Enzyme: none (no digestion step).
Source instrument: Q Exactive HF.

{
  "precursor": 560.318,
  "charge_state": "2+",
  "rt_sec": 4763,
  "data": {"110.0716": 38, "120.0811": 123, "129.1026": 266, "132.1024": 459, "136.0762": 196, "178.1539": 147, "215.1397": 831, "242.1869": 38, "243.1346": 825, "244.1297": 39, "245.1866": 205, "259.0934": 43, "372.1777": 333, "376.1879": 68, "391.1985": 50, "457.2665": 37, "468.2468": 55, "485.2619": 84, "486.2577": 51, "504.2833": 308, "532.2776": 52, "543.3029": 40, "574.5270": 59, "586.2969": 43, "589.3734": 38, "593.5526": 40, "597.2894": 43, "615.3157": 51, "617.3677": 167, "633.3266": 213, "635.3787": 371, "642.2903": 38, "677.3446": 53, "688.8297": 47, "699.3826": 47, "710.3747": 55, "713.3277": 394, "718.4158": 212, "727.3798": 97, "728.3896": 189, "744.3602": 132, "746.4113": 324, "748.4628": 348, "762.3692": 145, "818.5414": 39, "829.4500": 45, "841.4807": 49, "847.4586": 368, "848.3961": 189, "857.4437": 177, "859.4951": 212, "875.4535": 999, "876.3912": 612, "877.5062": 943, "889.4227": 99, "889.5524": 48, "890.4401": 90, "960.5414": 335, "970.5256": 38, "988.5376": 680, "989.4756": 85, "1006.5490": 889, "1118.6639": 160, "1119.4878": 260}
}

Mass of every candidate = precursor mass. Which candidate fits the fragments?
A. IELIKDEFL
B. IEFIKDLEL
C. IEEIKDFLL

C

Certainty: very strong, 99%
Assignments:
120.0811: imm F
132.1024: y1
215.1397: a2
242.1869: int IK
243.1346: b2
244.1297: int KD
245.1866: y2
259.0934: int EE
372.1777: b3
376.1879: int DFL
391.1985: int KDF
457.2665: a4
485.2619: b4
486.2577: b8-NH3++
504.2833: int IKDF
617.3677: y5-H2O
635.3787: y5
710.3747: b6-H2O
728.3896: b6
748.4628: y6
847.4586: a7
857.4437: b7-H2O
859.4951: y7-H2O
875.4535: b7
877.5062: y7
960.5414: a8
970.5256: b8-H2O
988.5376: b8
1006.5490: y8